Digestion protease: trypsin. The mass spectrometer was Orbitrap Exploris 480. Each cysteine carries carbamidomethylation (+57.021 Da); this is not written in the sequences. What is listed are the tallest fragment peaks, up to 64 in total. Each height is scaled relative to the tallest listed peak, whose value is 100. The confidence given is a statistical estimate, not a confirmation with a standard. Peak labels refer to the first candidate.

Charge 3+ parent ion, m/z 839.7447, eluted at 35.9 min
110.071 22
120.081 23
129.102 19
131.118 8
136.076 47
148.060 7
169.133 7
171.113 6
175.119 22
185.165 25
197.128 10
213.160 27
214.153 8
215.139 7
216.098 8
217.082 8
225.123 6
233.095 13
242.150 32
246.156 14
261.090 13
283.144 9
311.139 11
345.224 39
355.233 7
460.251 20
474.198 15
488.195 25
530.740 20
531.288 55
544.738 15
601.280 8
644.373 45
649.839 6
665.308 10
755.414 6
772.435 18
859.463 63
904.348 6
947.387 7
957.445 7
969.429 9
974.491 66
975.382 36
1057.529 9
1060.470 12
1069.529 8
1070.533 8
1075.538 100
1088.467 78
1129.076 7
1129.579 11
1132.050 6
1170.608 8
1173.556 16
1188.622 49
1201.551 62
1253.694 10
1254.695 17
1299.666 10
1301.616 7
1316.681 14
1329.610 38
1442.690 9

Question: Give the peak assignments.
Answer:
y1 +R	175.119
y2 +A	246.156
y3 +V	345.224
y4 +D	460.251
y5 +A	531.288
y6 +I	644.373
y7 +Q	772.435
y8 +S	859.463
y9 +D	974.491
y10 +T	1075.538
y11 +L	1188.622
y12 +Q	1316.681
y20++	1129.076
b2 +ME	261.090
b7	904.348
b8 +A	975.382
b8++	488.195
b9 +L	1088.467
b9++	544.738
b10 +L	1201.551
b10++	601.280
b11 +Q	1329.610
b11++	665.308
b12 +L	1442.690
y10-H2O	1057.529
y11-H2O	1170.608
y12-H2O++	649.839
a2	233.095
a8	947.387
a9	1060.470
a10	1173.556
a11	1301.616
int(VA)	171.113
int(LT-H2O)	197.128
int(LQ-CO)	214.153
int(LT)	215.139
int(SQ)	216.098
int(TD)	217.082
int(LQ)	242.150
int(LLQ)	355.233
y20++ 13C	1129.579

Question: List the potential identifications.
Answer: MEDEERNALLQLTDSQIADVAR [99%]